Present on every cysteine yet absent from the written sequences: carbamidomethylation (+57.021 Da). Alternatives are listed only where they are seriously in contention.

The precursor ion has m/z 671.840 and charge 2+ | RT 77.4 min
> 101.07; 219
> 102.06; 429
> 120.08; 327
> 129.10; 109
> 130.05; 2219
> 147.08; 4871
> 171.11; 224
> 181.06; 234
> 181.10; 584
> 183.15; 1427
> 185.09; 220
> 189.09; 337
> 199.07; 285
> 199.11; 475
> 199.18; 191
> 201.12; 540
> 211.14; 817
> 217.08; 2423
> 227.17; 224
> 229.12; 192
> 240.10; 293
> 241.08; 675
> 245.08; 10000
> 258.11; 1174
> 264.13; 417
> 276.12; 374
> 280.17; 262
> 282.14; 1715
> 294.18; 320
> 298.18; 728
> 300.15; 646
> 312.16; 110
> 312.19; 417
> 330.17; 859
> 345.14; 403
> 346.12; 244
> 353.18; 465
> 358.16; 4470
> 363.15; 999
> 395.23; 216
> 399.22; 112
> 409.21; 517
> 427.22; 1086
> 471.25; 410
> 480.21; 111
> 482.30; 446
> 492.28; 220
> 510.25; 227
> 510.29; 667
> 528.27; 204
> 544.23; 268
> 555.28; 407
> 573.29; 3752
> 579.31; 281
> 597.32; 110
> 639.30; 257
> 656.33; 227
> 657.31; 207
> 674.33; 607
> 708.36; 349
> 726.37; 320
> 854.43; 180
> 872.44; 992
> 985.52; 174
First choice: DEILPTTPISEQ [99%]
Molecular formula: C58H95N13O23 | Monoisotopic mass: 1341.6664 Da | Cleavages seen: 8 of 11 | Protein: Small ribosomal subunit protein uS3 (RPS3, P23396) | Location: 215-226 | Organism: Homo sapiens | Precursor neutral mass: 1341.665 Da
Assignments:
imm(Q) 101.07
imm(E) 102.06
y1-NH3 130.05
y1 147.08
int. PT-CO 171.11
int. PT-H2O 181.10
int. LP-CO 183.15
int. PT 199.11
int. IL-CO 199.18
int. IS 201.12
int. LP 211.14
a2 217.08
int. IL 227.17
b2 245.08
y2-H2O 258.11
y2 276.12
int. PIS-H2O 280.17
int. PTT-H2O 282.14
int. LPT-H2O 294.18
int. PIS 298.18
int. PTT 300.15
int. LPT 312.19
a3 330.17
y3-H2O 345.14
y3-NH3 346.12
b3 358.16
y3 363.15
int. TPIS 399.22
int. PISE 427.22
b4 471.25
int. PTTPI 510.29
y5-H2O 555.28
y5 573.29
int. PTTPIS 597.32
y6-H2O 656.33
y6-NH3 657.31
y6 674.33
y8-H2O 854.43
y8 872.44
y9 985.52

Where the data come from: The sample material stems from Homo sapiens. The sample: material: T lymphocyte nuclei; extract: TiO2 phosphopeptide enrichment; silac mix: resting vs IL-2 stimulated 5 min. Ions fragmented via HCD.